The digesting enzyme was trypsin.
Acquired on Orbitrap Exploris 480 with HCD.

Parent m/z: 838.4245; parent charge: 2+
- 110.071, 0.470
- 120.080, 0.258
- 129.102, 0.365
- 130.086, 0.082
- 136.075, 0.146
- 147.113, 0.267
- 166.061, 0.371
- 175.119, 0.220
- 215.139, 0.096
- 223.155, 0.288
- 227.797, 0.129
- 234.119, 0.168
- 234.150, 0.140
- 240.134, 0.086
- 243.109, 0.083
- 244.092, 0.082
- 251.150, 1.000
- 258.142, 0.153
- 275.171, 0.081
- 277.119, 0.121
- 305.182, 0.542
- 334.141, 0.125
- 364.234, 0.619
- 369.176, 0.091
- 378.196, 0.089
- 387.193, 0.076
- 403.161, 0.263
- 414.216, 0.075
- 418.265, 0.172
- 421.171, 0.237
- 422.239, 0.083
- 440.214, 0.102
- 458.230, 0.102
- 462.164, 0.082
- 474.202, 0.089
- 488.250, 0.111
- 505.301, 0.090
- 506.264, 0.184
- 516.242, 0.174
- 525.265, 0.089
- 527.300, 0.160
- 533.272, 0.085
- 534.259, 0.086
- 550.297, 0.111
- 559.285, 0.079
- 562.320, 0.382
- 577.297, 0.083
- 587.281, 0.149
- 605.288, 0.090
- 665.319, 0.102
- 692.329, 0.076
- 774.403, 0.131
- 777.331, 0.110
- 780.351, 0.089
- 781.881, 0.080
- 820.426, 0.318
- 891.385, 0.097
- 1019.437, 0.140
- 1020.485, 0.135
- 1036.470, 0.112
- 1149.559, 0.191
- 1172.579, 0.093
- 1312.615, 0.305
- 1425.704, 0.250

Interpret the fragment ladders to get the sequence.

The uncharged mass of the precursor at m/z 838.4245 (2+) is 1674.834 Da.

The y ions, taken from the C-terminus, build up from water plus a proton (19.018):
y1 147.113: +128.095 = K
y2 275.171: +128.058 = Q
y3 422.239: +147.068 = F
y4 550.297: +128.058 = Q
y5 665.319: +115.022 = D
y6 780.351: +115.032 = D
y8 1036.470: +256.119 = a mass that would fit Q + Q
y9 1149.559: +113.089 = L/I
y10 1312.615: +163.056 = Y
y11 1425.704: +113.089 = L/I
Step from the last y ion to MH+: 250.14 = a gap that may be H + L/I (this step gives no order)

For the b series, read from the N-terminus and start from a proton (1.007):
b2 251.150: +250.143 = a gap that may be H + L/I (this step gives no order)
b3 364.234: +113.084 = L/I
b4 527.300: +163.066 = Y

Together the steps give <250.143>LYL<256.119>DDQFQK, with each open stretch written as its mass. Any L could be I.

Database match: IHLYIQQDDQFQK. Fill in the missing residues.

250.143 Da is IH, whose residues add up to 250.143.
256.119 Da is QQ, whose residues add up to 256.117.
Whole peptide: calculated 1674.837 Da, measured 1674.834.

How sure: 99%
Fragment matches: Imm-H at 110.07, Imm-F at 120.08, y1-H2O at 129.10, y1-NH3 at 130.09, Imm-Y at 136.08, y1 at 147.11, a2 at 223.16, int(QD) at 244.09, b2 at 251.15, y2-NH3 at 258.14, y2 at 275.17, b3 at 364.23, int(HLY) at 414.22, y3 at 422.24, b8^2 at 506.26, b4 at 527.30, y4-NH3 at 533.27, y4 at 550.30, y5 at 665.32, y6 at 780.35, y12^2 at 781.88, y7-NH3 at 891.39, y8-NH3 at 1019.44, y8 at 1036.47, y9 at 1149.56, y10 at 1312.62, y11 at 1425.70